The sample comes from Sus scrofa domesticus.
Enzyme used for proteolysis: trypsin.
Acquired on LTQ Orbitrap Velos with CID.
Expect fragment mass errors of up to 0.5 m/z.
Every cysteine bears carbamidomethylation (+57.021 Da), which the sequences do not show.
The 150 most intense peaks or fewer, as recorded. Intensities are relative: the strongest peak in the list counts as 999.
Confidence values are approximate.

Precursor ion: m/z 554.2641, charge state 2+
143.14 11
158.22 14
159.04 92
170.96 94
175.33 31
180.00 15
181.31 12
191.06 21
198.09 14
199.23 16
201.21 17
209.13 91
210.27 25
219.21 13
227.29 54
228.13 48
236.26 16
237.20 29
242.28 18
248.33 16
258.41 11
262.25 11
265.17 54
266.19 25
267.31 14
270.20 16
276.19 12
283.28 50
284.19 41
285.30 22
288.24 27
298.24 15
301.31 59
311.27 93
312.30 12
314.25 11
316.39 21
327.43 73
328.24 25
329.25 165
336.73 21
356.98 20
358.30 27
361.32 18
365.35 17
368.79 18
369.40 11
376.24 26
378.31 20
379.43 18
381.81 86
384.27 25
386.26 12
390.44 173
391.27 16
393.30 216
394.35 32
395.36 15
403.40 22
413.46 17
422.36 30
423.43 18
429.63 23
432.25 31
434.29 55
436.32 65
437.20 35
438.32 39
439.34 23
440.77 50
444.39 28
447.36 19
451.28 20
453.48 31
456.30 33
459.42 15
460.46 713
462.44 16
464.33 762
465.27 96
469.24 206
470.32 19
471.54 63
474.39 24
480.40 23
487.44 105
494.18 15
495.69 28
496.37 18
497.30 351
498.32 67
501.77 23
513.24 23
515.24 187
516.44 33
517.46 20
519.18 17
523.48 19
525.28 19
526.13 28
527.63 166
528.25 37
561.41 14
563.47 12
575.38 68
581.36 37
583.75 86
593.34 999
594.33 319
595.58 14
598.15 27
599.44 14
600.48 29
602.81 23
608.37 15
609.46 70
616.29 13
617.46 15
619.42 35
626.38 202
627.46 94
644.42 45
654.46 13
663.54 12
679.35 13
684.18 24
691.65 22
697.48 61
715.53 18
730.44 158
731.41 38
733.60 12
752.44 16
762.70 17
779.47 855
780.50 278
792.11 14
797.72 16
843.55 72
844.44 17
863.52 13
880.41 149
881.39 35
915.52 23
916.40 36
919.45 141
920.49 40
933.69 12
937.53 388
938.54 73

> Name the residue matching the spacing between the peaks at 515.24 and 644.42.
The gap amounts to 129.18; the matching residue is glutamate (E) at residue mass 129.04.

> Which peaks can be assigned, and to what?
175.33  y1 +R
393.30  y2 +W(diox)
464.33  y3 +A
593.34  y4 +E
779.47  y5 +W
390.44  y5^2
880.41  y6 +T
937.53  y7 +G
469.24  y7^2
329.25  b4
515.24  b5 +W
644.42  b6 +E
376.24  y2-NH3
575.38  y4-H2O
919.45  y7-H2O
460.46  y7-H2O^2
311.27  b4-H2O
497.30  b5-H2O
626.38  b6-H2O
697.48  b7-H2O
915.52  b8-H2O
159.04  Imm-W
394.35  y2 isotope
465.27  y3 isotope
498.32  b5-H2O isotope
516.44  b5 isotope
594.33  y4 isotope
627.46  b6-H2O isotope
780.50  y5 isotope
881.39  y6 isotope
938.54  y7 isotope

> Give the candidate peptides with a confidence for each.
GLGTWEAW(diox)R
Reliability: 0.90

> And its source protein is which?
Sperm acrosome membrane-associated protein 3 (A0A8D0SHU0), residues 154 to 162 (other genes whose proteins hold it: 4).

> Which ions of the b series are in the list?
b4, b5 and b6.